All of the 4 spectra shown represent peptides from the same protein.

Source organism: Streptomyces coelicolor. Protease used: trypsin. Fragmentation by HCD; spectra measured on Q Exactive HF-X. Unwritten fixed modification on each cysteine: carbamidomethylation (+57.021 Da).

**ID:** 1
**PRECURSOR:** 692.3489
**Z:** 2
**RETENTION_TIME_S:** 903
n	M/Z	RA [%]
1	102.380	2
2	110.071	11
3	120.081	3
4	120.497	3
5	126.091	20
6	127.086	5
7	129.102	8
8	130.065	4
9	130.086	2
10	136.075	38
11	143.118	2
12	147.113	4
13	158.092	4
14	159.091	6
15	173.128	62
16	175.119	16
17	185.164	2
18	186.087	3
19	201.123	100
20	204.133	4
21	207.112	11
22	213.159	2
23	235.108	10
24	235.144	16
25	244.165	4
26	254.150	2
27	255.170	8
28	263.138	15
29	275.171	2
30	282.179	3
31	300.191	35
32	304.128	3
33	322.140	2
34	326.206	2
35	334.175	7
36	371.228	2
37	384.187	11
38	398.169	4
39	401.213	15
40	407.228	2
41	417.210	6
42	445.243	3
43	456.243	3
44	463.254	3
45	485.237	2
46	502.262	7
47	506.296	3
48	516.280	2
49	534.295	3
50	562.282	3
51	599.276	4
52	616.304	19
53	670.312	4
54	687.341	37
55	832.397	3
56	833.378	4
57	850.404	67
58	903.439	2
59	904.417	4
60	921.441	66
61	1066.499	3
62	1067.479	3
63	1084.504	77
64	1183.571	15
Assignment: SLVYAYANTPER
Confidence: firm, 99%
Peak annotations: 201.123 -> b2 | 1084.504 -> y9 | 850.404 -> y7 | 921.441 -> y8 | 173.128 -> a2 | 136.075 -> immonium Y | 687.341 -> y6 | 300.191 -> b3 | 616.304 -> y5 | 175.119 -> y1 | 235.144 -> internal-VY-28 | 1183.571 -> y10 | 263.138 -> internal-VY | 401.213 -> y3 | 207.112 -> internal-YA-28 | 384.187 -> y3-17 | 235.108 -> internal-YA | 502.262 -> y4 | 334.175 -> internal-VYA | 599.276 -> y5-17 | 904.417 -> y8-17 | 670.312 -> y6-17 | 833.378 -> y7-17 | 398.169 -> internal-YAY | 158.092 -> y1-17 | 1067.479 -> y9-17 | 463.254 -> b4 | 534.295 -> b5 | 445.243 -> b4-18 | 282.179 -> b3-18 | 506.296 -> a5 | 1066.499 -> y9-18 | 832.397 -> y7-18 | 186.087 -> internal-AN | 185.164 -> internal-LV-28 | 213.159 -> internal-LV | 485.237 -> y4-17 | 903.439 -> y8-18 | 516.280 -> b5-18

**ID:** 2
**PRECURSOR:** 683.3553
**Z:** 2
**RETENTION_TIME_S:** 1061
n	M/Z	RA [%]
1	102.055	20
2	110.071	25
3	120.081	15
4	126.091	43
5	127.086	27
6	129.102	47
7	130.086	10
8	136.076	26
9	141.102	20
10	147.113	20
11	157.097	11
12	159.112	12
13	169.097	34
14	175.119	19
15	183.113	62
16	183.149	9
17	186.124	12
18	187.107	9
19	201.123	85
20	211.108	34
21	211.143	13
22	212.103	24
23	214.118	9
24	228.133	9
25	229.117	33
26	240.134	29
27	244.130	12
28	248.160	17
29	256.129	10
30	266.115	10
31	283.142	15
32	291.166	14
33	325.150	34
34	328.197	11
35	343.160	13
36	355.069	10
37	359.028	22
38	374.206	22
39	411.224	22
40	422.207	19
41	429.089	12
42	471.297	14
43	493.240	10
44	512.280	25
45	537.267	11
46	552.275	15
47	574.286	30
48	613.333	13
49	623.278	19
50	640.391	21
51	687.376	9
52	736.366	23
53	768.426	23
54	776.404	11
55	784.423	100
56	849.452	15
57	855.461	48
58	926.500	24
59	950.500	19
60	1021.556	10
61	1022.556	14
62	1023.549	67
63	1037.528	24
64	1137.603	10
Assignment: EVNPAAPIYYTK
Confidence: firm, 99%
Peak annotations: 784.423 -> y6 | 201.123 -> a2 | 1023.549 -> y9 | 855.461 -> y7 | 129.102 -> y1-18 | 211.108 -> b2-18 | 325.150 -> b3-18 | 169.097 -> internal-PA | 229.117 -> b2 | 574.286 -> y4 | 240.134 -> internal-PAA | 136.076 -> immonium Y | 512.280 -> y9(2+) | 212.103 -> internal-NP | 926.500 -> y8 | 411.224 -> y3 | 374.206 -> internal-PIY | 141.102 -> internal-PA-28 | 147.113 -> y1 | 102.055 -> a1 | 422.207 -> b4-18 | 248.160 -> y2 | 283.142 -> internal-NPA | 343.160 -> b3 | 211.143 -> internal-PI | 613.333 -> internal-PAAPIY | 186.124 -> internal-VN-28 | 537.267 -> internal-PIYY | 1137.603 -> y10 | 130.086 -> y1-17 | 493.240 -> b5-18 | 183.149 -> internal-PI-28 | 687.376 -> y5 | 214.118 -> internal-VN

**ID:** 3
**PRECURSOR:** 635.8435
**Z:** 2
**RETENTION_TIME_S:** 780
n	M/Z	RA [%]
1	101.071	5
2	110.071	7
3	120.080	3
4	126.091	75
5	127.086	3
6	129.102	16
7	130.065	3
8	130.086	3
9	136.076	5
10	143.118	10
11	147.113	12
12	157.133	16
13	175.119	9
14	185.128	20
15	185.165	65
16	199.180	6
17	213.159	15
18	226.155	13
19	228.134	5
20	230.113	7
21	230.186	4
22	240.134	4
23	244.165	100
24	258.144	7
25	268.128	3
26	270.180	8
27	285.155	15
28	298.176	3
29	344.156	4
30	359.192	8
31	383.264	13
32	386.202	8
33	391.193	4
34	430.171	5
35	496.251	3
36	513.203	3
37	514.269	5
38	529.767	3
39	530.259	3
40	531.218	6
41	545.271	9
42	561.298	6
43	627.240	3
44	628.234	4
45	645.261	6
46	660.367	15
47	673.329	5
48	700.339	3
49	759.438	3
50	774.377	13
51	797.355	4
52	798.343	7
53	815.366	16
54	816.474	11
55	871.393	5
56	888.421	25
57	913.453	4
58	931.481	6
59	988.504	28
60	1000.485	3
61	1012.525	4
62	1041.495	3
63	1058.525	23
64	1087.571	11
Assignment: LVK[Acetyl]NTQWDPK
Confidence: firm, 99%
Peak annotations: 244.165 -> y2 | 126.091 -> immonium K(ac)-17 | 185.165 -> a2 | 888.421 -> y7 | 1058.525 -> y8 | 129.102 -> y1-18 | 213.159 -> b2 | 285.155 -> internal-K[Acetyl]N | 383.264 -> b3 | 226.155 -> y2-18 | 774.377 -> y6 | 147.113 -> y1 | 143.118 -> immonium K(ac) | 545.271 -> y4 | 359.192 -> y3 | 270.180 -> internal-VK[Acetyl] | 386.202 -> internal-K[Acetyl]NT | 230.113 -> internal-TQ | 531.218 -> internal-TQWD | 101.071 -> immonium Q | 871.393 -> y7-17 | 430.171 -> internal-QWD | 673.329 -> y5 | 344.156 -> internal-NTQ | 130.086 -> y1-17 | 529.767 -> y8(2+) | 1041.495 -> y8-17

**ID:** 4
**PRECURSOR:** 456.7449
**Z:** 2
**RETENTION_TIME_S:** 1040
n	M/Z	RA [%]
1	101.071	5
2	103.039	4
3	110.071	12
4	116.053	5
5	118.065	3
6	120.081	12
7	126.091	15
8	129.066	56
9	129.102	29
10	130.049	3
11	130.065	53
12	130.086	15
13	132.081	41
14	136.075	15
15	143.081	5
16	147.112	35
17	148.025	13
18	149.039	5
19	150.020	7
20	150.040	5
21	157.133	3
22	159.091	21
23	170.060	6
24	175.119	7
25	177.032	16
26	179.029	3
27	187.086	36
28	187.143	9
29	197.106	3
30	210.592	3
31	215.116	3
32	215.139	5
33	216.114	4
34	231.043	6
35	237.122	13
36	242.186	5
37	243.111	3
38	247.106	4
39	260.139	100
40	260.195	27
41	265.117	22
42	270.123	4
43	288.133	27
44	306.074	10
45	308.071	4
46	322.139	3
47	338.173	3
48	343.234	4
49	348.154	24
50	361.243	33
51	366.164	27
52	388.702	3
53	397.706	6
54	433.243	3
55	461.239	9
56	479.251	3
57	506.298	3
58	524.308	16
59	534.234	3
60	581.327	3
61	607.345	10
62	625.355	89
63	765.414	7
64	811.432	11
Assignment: TWTYTLK
Confidence: firm, 99%
Peak annotations: 260.139 -> a2 | 625.355 -> y5 | 147.112 -> y1 | 361.243 -> y3 | 129.102 -> y1-18 | 260.195 -> y2 | 366.164 -> internal-TYT | 288.133 -> b2 | 348.154 -> internal-TYT-18 | 265.117 -> internal-TY | 159.091 -> immonium W | 524.308 -> y4 | 130.086 -> y1-17 | 136.075 -> immonium Y | 237.122 -> internal-TY-28 | 811.432 -> y6 | 607.345 -> y5-18 | 187.143 -> internal-TL-28 | 397.706 -> y6-17(2+) | 242.186 -> y2-18 | 215.139 -> internal-TL | 270.123 -> b2-18 | 247.106 -> internal-TY-18 | 343.234 -> y3-18 | 479.251 -> internal-TYTL | 534.234 -> b4-18 | 506.298 -> y4-18

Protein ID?
BldKB, putative ABC transport system lipoprotein (bldKB, Q93IU2).

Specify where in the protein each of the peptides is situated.
TWTYTLK (138-144), LVKNTQWDPK (272-281), SLVYAYANTPER (437-448), EVNPAAPIYYTK (559-570).

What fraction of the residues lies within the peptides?
7% of the sequence (41 out of 600 residues).